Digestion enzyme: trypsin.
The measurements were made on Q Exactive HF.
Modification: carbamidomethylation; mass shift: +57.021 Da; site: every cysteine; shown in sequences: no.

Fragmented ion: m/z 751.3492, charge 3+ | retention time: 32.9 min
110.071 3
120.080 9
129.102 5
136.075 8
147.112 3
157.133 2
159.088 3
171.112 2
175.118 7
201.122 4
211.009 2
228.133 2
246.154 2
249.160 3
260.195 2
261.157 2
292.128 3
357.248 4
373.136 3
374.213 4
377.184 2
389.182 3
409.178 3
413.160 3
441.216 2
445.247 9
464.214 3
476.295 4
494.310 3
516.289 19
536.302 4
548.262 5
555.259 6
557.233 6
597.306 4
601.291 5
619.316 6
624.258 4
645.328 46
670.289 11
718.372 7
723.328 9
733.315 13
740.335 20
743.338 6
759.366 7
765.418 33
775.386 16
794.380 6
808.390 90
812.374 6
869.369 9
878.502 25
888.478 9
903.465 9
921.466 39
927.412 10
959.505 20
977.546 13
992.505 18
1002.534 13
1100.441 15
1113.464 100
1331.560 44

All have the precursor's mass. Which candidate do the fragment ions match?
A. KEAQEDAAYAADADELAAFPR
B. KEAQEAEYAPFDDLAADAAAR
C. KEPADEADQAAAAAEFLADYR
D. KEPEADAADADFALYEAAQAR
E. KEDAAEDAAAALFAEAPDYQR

KEPEADAADADFALYEAAQAR, labeled D. Matched b and y ions stand at 1 for A, 3 for B, 1 for C, 15 for D and 1 for E.

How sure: 0.99
Peak assignments: y1 (175.118), y2 (246.154), y3 (374.213), y4 (445.247), y5 (516.289), y6 (645.328), y7 (808.390), y8 (921.466), y9 (992.505), b6 (670.289), b8 (812.374), b9 (927.412), b9^2 (464.214), b11 (1113.464), b11^2 (557.233), b13 (1331.560), y8-18 (903.465), b7-18 (723.328), b8-18 (794.380), internal-DAAD (373.136), imm F (120.080), imm Y (136.075)